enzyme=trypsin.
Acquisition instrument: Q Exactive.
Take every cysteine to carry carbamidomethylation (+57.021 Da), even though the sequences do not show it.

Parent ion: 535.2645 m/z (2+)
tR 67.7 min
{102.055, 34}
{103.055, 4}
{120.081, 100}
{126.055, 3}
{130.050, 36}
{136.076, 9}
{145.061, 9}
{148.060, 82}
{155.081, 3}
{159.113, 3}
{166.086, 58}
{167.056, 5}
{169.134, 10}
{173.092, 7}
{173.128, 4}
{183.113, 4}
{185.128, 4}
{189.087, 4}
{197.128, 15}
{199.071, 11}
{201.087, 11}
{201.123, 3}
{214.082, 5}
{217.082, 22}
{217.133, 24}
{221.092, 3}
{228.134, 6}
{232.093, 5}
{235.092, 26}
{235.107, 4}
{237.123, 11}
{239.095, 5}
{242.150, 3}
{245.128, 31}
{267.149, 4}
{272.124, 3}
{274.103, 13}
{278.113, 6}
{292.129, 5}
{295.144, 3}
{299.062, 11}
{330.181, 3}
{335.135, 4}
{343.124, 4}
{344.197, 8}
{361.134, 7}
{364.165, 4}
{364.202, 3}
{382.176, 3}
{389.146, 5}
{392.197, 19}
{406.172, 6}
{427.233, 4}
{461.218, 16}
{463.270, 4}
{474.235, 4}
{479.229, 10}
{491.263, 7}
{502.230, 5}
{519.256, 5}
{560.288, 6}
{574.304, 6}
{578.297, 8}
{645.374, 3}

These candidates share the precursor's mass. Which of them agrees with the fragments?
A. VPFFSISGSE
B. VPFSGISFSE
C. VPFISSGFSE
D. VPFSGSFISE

A

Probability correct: 99%
Marked peaks: immonium E = 102.055, immonium F = 120.081, y1-H2O = 130.050, internal SG = 145.061, y1 = 148.060, a2 = 169.134, internal SI-CO = 173.128, internal SI-H2O = 183.113, b2 = 197.128, internal SI = 201.123, internal SGS-H2O = 214.082, y2-H2O = 217.082, internal PF-CO = 217.133, internal SGS = 232.093, y2 = 235.092, internal FS = 235.107, internal PF = 245.128, internal FF-CO = 267.149, y3-H2O = 274.103, internal FF = 295.144, b3 = 344.197, y4-H2O = 361.134, internal FFS-H2O = 364.165, internal FFS = 382.176, internal PFF = 392.197, a4 = 463.270, internal PFFS = 479.229, b4 = 491.263, b5-H2O = 560.288, b5 = 578.297